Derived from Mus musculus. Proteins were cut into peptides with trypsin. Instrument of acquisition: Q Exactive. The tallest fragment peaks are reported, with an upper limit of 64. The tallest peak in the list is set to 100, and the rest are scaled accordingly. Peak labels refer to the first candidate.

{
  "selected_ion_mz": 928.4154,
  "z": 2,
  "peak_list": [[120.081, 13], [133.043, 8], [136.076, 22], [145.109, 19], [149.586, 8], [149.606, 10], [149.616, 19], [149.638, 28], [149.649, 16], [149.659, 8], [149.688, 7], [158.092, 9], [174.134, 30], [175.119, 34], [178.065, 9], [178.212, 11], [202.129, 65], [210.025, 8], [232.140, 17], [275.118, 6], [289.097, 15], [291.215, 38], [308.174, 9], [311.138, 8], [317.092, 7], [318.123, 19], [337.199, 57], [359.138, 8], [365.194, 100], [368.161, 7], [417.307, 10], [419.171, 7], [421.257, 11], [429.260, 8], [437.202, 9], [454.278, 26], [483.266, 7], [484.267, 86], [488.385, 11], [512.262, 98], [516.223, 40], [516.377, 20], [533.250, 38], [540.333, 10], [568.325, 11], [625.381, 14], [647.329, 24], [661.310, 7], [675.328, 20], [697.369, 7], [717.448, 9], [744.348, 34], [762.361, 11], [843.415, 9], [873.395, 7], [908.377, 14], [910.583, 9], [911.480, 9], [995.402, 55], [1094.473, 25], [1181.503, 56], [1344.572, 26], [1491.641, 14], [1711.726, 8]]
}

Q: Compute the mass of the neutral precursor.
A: M = (m/z − 1.00728) × 2 = 1854.816 Da.

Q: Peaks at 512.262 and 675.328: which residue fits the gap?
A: Difference 163.066, in line with tyrosine (Y) (residue mass 163.063).

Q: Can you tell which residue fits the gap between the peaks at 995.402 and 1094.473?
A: The match is valine (V): gap 99.071, residue mass 99.068.

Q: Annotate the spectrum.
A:
m/z 175.119: y1 +R
m/z 533.250: y4 +PTC[Carbamidomethyl]
m/z 661.310: y5 +Q
m/z 908.377: y7 +SC[Carbamidomethyl]
m/z 995.402: y8 +S
m/z 1094.473: y9 +V
m/z 1181.503: y10 +S
m/z 1344.572: y11 +Y
m/z 1491.641: y12 +F
m/z 202.129: b1 +[iTRAQ4plex]-G
m/z 365.194: b2 +Y
m/z 512.262: b3 +F
m/z 675.328: b4 +Y
m/z 762.361: b5 +S
m/z 158.092: y1-NH3
m/z 318.123: y2-NH3
m/z 419.171: y3-NH3
m/z 516.223: y4-NH3
m/z 744.348: b5-H2O
m/z 843.415: b6-H2O
m/z 174.134: a1
m/z 337.199: a2
m/z 484.267: a3
m/z 647.329: a4
m/z 289.097: C[Carbamidomethyl]Q internal
m/z 311.138: YF internal
m/z 359.138: PTC[Carbamidomethyl] internal
m/z 437.202: YSVS internal
m/z 120.081: immonium F
m/z 133.043: immonium C(cam)
m/z 136.076: immonium Y
m/z 145.109: intact tag

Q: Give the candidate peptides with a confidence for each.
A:
#1 [iTRAQ4plex]-GYFYSVSSC[Carbamidomethyl]QPTC[Carbamidomethyl]R, 99%